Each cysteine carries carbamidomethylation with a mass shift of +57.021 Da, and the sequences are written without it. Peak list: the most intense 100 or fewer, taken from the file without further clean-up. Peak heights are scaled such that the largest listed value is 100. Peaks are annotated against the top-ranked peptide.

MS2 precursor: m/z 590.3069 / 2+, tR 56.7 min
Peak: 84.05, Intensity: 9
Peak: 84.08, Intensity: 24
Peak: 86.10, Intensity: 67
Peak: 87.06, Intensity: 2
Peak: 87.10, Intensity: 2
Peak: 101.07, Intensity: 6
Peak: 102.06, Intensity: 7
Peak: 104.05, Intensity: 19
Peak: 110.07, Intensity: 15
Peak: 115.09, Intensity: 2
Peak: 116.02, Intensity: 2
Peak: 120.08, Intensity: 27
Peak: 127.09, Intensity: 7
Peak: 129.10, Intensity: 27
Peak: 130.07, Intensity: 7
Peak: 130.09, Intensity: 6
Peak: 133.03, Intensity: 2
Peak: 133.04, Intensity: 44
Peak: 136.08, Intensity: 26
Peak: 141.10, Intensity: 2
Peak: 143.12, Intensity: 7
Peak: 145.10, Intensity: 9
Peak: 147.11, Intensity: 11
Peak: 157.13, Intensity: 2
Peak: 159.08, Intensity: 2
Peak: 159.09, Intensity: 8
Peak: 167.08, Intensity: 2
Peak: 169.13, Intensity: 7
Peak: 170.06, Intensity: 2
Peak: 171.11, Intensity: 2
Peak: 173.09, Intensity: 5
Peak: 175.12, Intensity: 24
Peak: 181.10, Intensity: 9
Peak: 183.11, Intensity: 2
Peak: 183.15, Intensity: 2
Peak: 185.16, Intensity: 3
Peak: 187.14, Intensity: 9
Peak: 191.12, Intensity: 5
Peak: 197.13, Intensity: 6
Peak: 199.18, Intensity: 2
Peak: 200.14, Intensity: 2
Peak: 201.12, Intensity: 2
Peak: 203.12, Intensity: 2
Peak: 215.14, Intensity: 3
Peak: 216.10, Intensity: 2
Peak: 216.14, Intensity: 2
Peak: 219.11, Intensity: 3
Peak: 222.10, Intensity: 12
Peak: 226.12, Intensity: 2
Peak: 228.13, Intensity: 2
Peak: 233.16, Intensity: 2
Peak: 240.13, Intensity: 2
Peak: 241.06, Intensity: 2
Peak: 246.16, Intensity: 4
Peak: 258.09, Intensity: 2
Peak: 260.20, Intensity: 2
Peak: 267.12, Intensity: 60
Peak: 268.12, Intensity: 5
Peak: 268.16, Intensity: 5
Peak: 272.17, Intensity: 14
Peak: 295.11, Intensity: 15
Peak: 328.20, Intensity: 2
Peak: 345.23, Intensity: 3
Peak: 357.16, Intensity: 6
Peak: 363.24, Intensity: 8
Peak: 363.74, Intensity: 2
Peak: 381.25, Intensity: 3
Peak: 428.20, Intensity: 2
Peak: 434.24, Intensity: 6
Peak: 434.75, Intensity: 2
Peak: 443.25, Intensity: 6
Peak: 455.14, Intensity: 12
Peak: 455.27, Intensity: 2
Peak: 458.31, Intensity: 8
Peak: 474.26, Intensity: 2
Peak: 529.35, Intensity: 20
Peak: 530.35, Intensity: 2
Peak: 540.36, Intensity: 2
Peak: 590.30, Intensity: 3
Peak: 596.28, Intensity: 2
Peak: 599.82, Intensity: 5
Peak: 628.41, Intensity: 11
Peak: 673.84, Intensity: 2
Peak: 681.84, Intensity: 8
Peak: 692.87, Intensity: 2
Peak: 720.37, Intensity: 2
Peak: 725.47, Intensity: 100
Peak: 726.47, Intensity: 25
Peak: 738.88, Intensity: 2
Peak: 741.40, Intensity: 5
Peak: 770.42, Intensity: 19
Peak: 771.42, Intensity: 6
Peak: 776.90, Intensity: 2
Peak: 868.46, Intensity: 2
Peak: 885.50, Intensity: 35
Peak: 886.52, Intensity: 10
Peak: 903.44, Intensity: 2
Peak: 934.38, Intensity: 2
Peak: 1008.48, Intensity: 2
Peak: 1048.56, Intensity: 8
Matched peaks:
* 175.12 = y1 +R
* 246.16 = y2 +A
* 345.23 = y3 +V
* 458.31 = y4 +I
* 529.35 = y5 +A
* 628.41 = y6 +V
* 725.47 = y7 +P
* 363.24 = y7(2+)
* 885.50 = y8 +C
* 443.25 = y8(2+)
* 1048.56 = y9 +Y
* 295.11 = b2 +MY
* 455.14 = b3 +C
* 328.20 = y3-NH3
* 267.12 = a2
* 590.30 = parent(2+)
* 143.12 = internal-VA-CO
* 169.13 = internal-PV-CO
* 171.11 = internal-VA
* 197.13 = internal-PV
* 258.09 = internal-CP
* 268.16 = internal-PVA
* 357.16 = internal-CPV
* 381.25 = internal-PVAI
* 428.20 = internal-CPVA
* 86.10 = imm L/I
* 104.05 = imm M
* 133.04 = imm C(cam)
* 136.08 = imm Y
* 87.10 = imm L/I M+1
* 268.12 = a2 M+1
* 363.74 = y7(2+) M+1
* 530.35 = y5 M+1
* 726.47 = y7 M+1
Call: MYCPVAIVAR
Certainty: 99%
Not ruled out: -
Chemical formula: C52H86N14O13S2
Calculated mass: 1178.5940 Da
Precursor mass error: +4.4 ppm
Matched intensity: 61%
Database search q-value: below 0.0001
Protein: Cytochrome P450 (DPMN_035140, A0A9D4M6Z3)
Observed mass: 1178.599 Da

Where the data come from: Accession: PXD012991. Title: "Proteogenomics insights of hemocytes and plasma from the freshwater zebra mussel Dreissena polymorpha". The sample analysed here came from Dreissena polymorpha. Proteolytic enzyme: trypsin. The mass spectrometer was Q Exactive.